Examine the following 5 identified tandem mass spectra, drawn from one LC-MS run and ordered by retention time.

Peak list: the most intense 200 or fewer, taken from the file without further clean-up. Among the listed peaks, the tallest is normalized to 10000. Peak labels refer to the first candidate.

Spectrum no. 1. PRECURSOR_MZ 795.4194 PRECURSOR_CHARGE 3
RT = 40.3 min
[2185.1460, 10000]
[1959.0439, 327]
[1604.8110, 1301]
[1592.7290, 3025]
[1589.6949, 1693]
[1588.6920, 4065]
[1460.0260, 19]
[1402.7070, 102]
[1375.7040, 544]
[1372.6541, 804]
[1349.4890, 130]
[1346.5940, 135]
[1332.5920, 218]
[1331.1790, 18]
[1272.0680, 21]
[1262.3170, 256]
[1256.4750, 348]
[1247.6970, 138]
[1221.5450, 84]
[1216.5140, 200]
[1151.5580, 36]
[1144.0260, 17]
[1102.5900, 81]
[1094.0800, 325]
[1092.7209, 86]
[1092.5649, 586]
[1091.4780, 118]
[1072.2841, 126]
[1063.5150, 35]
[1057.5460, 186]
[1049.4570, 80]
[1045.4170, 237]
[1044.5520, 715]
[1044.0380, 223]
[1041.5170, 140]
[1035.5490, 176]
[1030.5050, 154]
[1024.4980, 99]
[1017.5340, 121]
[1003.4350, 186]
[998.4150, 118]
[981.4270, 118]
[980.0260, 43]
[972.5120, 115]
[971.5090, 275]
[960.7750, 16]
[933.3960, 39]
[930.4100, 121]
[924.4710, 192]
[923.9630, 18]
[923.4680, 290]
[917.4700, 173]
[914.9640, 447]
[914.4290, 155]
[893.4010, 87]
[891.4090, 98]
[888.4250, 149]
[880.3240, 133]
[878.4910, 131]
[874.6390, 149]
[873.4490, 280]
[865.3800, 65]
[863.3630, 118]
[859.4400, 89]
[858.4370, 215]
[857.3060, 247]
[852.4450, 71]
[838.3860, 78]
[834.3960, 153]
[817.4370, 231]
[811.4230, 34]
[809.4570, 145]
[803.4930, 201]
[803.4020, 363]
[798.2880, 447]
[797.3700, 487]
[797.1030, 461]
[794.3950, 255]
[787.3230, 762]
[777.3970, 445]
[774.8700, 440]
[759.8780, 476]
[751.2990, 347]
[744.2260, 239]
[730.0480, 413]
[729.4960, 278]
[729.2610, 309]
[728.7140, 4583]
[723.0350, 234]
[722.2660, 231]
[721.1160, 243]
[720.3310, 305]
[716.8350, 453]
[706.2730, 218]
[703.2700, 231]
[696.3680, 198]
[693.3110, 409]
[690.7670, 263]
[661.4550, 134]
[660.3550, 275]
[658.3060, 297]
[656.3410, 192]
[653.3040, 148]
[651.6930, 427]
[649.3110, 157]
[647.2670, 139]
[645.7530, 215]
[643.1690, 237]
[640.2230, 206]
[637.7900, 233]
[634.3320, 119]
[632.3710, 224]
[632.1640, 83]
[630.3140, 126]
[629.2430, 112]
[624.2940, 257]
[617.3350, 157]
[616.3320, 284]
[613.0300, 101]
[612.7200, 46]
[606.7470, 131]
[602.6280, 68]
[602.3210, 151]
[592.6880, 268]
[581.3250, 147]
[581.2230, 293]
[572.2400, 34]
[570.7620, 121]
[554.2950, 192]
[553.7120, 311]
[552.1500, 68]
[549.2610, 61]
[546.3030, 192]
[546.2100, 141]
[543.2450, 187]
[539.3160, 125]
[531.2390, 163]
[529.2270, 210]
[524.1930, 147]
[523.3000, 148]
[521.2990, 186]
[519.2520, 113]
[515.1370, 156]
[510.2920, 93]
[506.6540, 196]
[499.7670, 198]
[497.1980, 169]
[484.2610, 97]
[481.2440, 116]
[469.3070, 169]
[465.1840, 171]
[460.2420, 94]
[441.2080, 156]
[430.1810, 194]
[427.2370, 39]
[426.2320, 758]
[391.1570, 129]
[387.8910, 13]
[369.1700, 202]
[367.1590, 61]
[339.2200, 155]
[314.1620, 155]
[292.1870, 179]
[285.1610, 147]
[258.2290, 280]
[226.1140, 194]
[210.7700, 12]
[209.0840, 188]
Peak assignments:
y5	546.3030
y10	1102.5900
y11^2+	616.3320
y15	1604.8110
y17^2+	923.4680
y18	1959.0439
y18^2+	980.0260
y19^2+	1044.0380
y19^3+	696.3680
y20^2+	1092.5649
y20^3+	728.7140
b4	426.2320
b5	539.3160
b20^2+	1041.5170
y17-NH3^2+	914.9640
y18-NH3^2+	971.5090
b5-H2O	521.2990
b10-NH3	1035.5490
b4 13C	427.2370
y17^2+ 13C	923.9630
Best candidate: ISPQIQLSGQTEQTQKAGEGKR (highly likely, 90%)

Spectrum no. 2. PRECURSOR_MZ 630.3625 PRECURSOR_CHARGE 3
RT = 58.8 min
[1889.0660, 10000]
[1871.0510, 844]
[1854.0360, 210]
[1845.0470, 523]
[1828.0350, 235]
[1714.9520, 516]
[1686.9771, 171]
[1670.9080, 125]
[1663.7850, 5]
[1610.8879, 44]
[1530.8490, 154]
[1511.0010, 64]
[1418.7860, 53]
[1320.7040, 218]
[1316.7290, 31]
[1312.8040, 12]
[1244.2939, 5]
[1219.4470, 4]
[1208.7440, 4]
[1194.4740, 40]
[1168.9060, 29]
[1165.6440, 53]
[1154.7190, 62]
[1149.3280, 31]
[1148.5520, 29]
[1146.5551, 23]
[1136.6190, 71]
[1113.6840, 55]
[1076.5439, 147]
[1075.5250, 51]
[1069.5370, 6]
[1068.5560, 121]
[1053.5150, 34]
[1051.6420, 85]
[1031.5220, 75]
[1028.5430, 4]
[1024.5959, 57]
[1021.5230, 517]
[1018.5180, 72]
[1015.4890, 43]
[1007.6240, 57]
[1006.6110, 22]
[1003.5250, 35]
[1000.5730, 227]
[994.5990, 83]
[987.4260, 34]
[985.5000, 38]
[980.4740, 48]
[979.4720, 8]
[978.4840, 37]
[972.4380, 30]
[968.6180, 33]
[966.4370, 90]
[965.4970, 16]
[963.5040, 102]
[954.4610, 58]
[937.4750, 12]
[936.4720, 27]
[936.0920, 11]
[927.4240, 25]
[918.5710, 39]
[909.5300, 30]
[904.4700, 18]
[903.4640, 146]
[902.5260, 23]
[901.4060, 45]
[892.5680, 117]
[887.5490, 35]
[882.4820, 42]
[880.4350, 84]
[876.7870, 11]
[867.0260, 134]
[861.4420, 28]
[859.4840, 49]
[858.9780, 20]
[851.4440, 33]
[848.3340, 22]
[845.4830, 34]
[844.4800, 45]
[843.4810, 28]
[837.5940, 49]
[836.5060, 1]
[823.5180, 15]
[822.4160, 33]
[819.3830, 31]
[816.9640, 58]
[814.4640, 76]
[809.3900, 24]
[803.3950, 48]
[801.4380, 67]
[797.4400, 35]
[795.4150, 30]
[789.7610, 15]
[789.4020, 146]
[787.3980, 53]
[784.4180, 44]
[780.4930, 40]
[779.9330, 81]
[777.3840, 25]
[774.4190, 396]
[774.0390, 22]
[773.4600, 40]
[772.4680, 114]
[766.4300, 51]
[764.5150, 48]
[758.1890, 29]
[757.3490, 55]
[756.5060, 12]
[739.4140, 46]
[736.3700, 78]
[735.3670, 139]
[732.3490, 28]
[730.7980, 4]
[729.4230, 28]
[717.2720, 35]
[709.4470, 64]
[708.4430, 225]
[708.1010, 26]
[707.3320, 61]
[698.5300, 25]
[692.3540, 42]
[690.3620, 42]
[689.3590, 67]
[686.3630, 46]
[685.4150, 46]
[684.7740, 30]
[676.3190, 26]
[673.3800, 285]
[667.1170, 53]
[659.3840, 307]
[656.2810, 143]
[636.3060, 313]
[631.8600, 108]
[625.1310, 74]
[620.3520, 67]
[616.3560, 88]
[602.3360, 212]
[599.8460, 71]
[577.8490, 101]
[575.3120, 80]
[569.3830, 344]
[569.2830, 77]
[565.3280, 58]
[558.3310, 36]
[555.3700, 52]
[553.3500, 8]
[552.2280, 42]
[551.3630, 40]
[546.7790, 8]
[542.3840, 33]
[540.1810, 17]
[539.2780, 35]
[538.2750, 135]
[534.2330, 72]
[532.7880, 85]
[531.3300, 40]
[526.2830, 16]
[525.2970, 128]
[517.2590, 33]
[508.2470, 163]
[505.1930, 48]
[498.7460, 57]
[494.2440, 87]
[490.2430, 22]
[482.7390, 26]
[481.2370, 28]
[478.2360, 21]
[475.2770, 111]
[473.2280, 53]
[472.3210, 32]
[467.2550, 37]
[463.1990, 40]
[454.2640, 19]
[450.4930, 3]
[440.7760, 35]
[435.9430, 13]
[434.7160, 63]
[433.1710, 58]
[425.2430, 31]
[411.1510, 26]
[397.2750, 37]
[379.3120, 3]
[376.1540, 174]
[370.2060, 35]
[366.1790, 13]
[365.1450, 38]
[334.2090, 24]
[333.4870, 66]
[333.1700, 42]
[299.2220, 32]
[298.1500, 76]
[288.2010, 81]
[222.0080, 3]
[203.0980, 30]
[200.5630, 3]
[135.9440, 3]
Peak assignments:
y2	288.2010
y4	472.3210
y5	569.3830
y11^2+	577.8490
b6	636.3060
b7	735.3670
b8	822.4160
b10	980.4740
b13	1320.7040
b15	1530.8490
b16^2+	801.4380
b17	1714.9520
y6-NH3	708.4430
y8-NH3	892.5680
b11-H2O^2+	517.2590
precursor	1889.0660
y6-NH3 13C	709.4470
b7 13C	736.3700
Best candidate: RTTYGGVSGTAIRPIALR (highly likely, 90%)
Further peaks fit a co-eluting peptide: LDQETAQWLR [z=2] - y4 602.3360, y6 774.4190, y7 903.4640, b8 972.4380, y8 1031.5220, y9 1146.5551

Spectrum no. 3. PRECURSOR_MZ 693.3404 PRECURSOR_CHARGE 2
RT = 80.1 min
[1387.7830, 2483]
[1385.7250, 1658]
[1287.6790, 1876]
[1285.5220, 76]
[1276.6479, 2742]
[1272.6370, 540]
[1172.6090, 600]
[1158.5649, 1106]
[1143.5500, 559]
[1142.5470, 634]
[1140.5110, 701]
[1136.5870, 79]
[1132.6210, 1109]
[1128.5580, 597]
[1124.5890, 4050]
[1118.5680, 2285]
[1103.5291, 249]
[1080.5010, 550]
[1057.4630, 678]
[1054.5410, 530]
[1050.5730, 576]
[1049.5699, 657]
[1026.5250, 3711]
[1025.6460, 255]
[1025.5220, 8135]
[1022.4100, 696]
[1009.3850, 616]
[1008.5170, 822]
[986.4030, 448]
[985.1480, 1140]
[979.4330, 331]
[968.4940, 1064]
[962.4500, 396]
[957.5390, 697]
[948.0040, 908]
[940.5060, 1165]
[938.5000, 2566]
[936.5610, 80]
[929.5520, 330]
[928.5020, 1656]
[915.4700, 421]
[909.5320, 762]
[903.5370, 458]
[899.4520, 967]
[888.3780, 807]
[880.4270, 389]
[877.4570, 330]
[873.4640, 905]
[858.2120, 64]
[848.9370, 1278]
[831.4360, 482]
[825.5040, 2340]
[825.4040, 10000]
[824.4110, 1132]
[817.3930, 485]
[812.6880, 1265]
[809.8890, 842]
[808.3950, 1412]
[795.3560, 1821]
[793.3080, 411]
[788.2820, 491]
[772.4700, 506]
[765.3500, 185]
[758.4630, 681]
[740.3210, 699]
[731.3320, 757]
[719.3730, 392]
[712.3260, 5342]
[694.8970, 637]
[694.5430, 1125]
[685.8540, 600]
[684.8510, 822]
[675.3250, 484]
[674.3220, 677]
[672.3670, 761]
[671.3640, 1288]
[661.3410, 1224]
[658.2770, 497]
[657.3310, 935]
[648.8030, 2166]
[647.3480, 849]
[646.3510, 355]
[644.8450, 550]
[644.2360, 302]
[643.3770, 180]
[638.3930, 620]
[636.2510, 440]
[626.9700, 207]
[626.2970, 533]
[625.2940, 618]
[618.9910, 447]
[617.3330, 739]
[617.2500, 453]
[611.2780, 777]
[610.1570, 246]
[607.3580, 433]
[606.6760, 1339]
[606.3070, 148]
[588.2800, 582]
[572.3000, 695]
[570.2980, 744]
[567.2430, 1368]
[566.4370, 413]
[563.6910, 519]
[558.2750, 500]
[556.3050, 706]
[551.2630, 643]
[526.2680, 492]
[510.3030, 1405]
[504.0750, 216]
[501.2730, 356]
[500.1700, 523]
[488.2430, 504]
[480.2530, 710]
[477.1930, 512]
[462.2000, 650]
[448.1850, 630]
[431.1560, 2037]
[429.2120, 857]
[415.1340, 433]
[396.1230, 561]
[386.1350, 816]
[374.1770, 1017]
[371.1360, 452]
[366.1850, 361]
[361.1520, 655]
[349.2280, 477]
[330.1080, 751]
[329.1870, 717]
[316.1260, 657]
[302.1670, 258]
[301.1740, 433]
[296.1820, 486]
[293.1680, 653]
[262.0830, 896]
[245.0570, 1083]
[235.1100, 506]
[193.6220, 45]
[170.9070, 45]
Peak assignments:
y5	625.2940
y6	712.3260
y7	825.4040
y8	938.5000
y9	1025.5220
y10	1124.5890
b2	262.0830
b3	361.1520
b4	448.1850
y7-NH3	808.3950
b2-NH3	245.0570
b4-NH3	431.1560
b6-NH3	657.3310
precursor-CH4SO^2+	661.3410
y9 13C	1026.5250
Best candidate: NM(+15.99)VSILSSFESR (almost certain, 99%)

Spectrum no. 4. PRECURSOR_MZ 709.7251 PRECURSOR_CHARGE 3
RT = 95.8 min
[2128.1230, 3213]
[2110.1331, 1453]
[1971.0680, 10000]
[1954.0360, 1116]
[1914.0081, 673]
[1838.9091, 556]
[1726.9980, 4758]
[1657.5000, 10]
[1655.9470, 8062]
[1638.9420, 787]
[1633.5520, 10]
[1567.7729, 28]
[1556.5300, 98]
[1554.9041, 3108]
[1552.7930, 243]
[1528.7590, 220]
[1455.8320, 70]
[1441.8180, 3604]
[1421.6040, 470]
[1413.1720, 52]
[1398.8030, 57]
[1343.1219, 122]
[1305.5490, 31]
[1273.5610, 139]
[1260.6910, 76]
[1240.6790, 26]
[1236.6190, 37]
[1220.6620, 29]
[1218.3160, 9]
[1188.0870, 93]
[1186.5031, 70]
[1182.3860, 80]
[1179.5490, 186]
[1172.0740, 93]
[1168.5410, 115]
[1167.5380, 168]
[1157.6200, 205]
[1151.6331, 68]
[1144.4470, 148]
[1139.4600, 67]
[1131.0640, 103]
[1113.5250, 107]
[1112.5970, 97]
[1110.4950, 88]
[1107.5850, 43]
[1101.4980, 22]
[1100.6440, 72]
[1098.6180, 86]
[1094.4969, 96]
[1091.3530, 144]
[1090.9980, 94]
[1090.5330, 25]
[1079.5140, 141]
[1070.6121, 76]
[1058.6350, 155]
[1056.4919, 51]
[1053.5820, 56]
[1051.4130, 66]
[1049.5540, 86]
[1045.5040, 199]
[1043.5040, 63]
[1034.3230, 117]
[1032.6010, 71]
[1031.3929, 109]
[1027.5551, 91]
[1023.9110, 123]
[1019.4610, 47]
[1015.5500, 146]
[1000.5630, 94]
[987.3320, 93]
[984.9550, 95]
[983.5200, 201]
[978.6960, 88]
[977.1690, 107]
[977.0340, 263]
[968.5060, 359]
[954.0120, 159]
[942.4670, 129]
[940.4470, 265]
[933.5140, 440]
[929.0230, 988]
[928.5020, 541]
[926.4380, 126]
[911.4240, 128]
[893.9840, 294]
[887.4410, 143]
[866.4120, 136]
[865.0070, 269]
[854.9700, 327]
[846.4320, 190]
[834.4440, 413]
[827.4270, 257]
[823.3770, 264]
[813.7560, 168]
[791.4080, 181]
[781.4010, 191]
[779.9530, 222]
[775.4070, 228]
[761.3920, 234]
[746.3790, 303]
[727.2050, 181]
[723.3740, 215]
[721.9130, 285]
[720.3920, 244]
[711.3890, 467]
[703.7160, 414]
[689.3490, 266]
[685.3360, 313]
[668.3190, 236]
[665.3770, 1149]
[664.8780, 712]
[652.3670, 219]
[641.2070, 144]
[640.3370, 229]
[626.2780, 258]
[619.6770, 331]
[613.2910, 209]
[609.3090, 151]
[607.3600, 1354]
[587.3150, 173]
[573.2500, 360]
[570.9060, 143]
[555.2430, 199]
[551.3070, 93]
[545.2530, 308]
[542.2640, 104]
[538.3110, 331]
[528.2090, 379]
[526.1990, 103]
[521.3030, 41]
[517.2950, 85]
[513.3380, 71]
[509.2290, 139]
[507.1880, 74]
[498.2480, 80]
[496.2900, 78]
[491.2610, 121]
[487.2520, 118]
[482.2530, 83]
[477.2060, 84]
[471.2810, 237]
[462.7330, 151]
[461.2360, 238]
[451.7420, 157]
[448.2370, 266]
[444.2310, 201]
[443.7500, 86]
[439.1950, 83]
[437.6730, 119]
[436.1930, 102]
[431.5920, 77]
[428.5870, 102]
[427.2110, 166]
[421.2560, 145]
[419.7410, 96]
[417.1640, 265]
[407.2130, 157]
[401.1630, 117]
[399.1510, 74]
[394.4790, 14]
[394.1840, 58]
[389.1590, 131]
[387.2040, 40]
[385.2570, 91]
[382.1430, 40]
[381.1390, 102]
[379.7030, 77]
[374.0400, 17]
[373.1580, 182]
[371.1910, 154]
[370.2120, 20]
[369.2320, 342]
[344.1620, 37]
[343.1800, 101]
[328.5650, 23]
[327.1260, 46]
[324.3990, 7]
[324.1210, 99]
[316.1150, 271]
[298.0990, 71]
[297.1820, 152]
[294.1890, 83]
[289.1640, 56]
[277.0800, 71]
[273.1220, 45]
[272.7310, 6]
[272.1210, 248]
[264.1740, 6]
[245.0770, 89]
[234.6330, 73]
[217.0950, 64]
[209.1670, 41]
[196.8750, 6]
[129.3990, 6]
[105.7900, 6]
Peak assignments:
y6^2+	379.7030
y7^2+	443.7500
y9	1100.6440
y10^2+	607.3600
y11^2+	664.8780
y12	1441.8180
y13	1554.9041
y14	1655.9470
y15	1726.9980
y16^2+	928.5020
y17	1971.0680
b3	272.1210
b4	401.1630
b6	573.2500
b18^2+	977.0340
y6-NH3^2+	371.1910
y14-NH3	1638.9420
y17-NH3	1954.0360
b6-H2O	555.2430
b7-H2O	668.3190
b8-H2O	781.4010
b18-NH3^2+	968.5060
a6	545.2530
precursor-H2O^3+	703.7160
DE internal	245.0770
DEA internal	316.1150
DEAT internal	417.1640
b3 13C	273.1220
y11^2+ 13C	665.3770
Best candidate: GVDEATIIDILTKRNNAQR (almost certain, 99%)

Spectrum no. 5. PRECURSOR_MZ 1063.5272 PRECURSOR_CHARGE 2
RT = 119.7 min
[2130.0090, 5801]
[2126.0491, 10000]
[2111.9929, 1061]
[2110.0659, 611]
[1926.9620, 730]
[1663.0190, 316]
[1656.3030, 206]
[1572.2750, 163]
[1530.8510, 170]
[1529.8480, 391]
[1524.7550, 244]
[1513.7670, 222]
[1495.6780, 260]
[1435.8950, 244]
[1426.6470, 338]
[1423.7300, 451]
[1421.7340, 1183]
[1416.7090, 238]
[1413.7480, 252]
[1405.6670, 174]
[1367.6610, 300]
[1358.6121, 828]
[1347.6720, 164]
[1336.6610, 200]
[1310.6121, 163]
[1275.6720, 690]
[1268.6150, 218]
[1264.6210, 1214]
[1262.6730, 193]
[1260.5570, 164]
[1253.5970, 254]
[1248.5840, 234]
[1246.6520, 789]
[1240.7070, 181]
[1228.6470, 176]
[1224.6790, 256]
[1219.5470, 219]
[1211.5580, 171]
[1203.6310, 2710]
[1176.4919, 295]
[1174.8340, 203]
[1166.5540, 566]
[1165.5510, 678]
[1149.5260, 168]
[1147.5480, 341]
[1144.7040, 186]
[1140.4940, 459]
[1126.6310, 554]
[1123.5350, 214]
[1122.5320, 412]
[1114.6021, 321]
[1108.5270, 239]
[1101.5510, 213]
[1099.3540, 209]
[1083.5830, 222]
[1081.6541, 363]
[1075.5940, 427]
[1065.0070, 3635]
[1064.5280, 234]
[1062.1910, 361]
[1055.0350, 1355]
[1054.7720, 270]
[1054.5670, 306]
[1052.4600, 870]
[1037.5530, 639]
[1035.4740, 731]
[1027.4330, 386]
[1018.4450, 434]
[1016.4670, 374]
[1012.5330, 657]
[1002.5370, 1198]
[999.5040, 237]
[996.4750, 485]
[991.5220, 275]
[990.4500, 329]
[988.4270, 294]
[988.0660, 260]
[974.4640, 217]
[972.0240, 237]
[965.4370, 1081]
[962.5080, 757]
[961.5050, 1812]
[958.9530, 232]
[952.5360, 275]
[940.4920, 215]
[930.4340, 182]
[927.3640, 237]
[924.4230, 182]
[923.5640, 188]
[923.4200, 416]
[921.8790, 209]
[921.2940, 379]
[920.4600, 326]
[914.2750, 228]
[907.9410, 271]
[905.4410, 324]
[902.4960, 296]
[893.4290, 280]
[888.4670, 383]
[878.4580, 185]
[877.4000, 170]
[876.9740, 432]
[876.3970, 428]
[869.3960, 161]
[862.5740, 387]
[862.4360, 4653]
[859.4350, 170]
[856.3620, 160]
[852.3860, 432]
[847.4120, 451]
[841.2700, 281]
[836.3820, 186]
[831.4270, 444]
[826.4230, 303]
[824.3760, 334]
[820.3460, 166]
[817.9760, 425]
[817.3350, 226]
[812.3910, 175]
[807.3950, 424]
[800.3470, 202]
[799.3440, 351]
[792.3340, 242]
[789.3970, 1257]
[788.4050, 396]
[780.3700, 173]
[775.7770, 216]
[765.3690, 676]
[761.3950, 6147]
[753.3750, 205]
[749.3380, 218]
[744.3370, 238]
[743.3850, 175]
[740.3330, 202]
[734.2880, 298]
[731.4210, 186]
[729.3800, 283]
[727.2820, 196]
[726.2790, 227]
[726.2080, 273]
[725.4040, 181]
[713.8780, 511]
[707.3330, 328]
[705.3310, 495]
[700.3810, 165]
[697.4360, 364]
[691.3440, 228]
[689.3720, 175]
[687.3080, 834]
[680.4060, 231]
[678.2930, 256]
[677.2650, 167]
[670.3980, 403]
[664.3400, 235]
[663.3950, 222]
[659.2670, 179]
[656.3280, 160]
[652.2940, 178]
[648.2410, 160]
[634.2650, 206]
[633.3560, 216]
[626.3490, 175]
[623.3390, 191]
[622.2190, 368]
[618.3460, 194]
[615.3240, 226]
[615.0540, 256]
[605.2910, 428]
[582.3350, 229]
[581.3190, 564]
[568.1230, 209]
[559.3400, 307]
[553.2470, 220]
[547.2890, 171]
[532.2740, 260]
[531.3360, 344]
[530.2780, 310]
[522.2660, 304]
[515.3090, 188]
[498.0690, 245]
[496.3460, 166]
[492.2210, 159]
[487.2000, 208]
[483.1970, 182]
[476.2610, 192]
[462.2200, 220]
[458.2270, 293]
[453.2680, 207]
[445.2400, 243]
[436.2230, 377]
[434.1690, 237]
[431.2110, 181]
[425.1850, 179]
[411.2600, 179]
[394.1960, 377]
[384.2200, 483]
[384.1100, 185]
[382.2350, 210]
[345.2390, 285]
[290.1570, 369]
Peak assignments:
y5	664.3400
y6	761.3950
y7	862.4360
y8	961.5050
y10	1203.6310
y12	1421.7340
b8	852.3860
b9	923.4200
b10	1052.4600
b11	1165.5510
b12	1264.6210
y6-H2O	743.3850
y13-NH3^2+	753.3750
b7-H2O	687.3080
b11-CH4SO	1101.5510
b11-H2O	1147.5480
precursor	2126.0491
IVTP internal	411.2600
ANM(+15.99)T internal	434.1690
VTPF internal	445.2400
b9 13C	924.4230
y8 13C	962.5080
b11 13C	1166.5540
Best candidate: SIAANM(+15.99)TFAEIVTPFNIDR (highly likely, 90%)

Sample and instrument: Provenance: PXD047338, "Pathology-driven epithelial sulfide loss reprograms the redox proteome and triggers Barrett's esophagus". The specimen is from Homo sapiens. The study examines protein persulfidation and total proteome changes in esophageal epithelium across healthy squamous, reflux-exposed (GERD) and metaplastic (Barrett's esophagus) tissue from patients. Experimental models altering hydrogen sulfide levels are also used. Sample conditions: material: esophageal biopsy. Enzyme: trypsin. Instrument | timsTOF Pro 2.